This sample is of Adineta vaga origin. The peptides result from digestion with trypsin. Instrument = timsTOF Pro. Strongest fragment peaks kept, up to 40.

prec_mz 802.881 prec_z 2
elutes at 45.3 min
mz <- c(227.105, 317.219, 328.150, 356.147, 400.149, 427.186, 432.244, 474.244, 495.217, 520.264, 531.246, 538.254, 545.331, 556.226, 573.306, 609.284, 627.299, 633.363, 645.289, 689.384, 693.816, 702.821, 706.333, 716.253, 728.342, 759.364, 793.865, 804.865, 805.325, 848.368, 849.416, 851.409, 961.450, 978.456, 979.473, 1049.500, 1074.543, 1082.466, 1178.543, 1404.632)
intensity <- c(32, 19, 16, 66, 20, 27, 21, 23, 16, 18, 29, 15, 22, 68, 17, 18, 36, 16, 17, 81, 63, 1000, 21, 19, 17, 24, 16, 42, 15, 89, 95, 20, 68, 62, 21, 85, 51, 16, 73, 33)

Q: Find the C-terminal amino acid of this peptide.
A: Lysine (K).

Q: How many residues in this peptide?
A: 15 residues.

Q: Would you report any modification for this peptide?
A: Yes, modified as follows: carbamidomethylation on C8.

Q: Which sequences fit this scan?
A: SLPEEAEC[+57.0215]GSIDGIK
Chance of being right: 0.99

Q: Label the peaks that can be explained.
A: 227.105 [PE internal], 317.219 [y3], 356.147 [PEE internal], 427.186 [PEEA internal], 432.244 [y4], 538.254 [b5-H2O], 545.331 [y5], 556.226 [PEEAE internal], 609.284 [b6-H2O], 627.299 [b6], 645.289 [y12-H2O^2], 689.384 [y7], 693.816 [y13-H2O^2], 702.821 [y13^2], 716.253 [PEEAEC[+57.0215] internal], 759.364 [y14^2], 849.416 [y8], 978.456 [y9], 1049.500 [y10], 1178.543 [y11], 1404.632 [y13]

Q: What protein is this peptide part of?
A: Uncharacterized protein (EDS130_LOCUS354, A0A813MKT8, Adineta ricciae), residues 36 to 50 (shared; other genes: 4).

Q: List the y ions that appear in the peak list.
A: y3, y4, y5, y7, y8, y9, y10, y11, y13 and y14.

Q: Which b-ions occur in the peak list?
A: b6.